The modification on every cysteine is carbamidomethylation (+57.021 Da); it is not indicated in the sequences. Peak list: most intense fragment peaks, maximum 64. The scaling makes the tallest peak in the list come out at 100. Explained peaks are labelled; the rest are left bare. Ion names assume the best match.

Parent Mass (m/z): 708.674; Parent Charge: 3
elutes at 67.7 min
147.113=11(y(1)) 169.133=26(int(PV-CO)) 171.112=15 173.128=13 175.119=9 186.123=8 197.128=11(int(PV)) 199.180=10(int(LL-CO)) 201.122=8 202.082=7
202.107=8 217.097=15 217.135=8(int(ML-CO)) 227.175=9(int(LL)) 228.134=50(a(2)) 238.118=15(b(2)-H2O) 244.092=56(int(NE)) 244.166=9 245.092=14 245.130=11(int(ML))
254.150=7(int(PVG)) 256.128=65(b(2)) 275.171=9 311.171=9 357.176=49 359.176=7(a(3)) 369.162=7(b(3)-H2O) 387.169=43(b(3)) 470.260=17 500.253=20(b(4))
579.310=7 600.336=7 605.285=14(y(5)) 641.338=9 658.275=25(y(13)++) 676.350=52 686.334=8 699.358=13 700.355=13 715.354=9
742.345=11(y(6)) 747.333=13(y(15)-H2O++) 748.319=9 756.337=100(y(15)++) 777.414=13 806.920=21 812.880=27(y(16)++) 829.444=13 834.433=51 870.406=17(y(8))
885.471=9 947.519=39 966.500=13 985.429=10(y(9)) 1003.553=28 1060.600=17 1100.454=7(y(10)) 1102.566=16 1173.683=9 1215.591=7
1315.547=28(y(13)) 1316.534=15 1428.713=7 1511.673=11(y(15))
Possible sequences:
1. [Acetyl]-NVMLLPVGSADDGAHSQNEK	favoured, 80%

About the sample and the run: The biological material was derived from Mus musculus. Experimental condition: strain: C57BL/6; material: jejunum enterocytes. Digestion protease: trypsin. Tandem mass spectra were obtained by HCD.